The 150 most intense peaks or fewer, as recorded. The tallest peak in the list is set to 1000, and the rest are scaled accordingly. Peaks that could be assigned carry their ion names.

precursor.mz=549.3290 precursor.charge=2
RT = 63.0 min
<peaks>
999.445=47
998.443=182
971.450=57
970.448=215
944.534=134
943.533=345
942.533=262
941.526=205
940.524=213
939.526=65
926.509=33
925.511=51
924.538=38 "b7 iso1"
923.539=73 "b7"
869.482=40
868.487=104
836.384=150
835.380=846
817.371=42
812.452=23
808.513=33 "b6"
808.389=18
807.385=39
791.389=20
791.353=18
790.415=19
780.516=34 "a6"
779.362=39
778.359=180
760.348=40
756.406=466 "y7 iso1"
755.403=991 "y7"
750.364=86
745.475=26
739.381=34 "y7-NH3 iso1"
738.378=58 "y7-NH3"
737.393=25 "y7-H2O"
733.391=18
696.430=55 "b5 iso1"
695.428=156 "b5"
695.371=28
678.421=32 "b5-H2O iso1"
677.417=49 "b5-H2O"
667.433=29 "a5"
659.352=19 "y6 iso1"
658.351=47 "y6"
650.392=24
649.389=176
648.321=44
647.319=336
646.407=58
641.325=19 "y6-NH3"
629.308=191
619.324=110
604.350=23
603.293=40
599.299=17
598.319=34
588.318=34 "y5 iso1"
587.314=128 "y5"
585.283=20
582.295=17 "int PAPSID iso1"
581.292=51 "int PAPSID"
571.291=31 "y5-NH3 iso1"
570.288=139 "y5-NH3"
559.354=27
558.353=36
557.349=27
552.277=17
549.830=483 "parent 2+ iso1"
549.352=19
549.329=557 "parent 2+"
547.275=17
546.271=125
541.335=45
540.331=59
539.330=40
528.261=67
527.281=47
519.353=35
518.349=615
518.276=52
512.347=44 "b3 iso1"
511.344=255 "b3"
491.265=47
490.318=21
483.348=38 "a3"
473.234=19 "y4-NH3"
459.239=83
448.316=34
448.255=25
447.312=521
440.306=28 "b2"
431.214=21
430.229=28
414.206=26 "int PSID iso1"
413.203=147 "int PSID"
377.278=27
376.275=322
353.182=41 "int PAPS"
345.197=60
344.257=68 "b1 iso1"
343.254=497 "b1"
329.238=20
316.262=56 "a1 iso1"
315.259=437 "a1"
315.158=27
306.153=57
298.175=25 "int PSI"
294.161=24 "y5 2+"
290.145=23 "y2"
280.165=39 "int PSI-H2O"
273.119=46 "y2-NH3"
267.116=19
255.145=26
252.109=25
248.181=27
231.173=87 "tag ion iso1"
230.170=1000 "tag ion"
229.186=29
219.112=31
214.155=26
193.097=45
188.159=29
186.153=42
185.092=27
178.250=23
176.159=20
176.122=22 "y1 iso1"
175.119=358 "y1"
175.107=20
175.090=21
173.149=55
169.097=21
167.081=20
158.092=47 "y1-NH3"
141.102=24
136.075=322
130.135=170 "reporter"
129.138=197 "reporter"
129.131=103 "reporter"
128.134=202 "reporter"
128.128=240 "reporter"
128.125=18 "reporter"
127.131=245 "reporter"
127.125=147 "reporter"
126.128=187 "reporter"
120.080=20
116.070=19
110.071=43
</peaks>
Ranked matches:
#1 (tmt)-LPAPSIDR - high, 99%
Modified residues: a TMT 6/10/11-plex tag on the N-terminus
Precursor error: -0.8 ppm
Intensity explained: 51%
Bond coverage: 6 of 7
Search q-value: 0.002
Neutral mass: 1096.643 Da

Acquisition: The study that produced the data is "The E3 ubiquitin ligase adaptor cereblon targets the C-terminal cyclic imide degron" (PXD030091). Species listed for the study: Homo sapiens and Bos taurus. Experimental condition: strain: MM.1S; material: cells. The peptides result from digestion with trypsin. The spectra come from Orbitrap Fusion Lumos, and fragmentation was by HCD.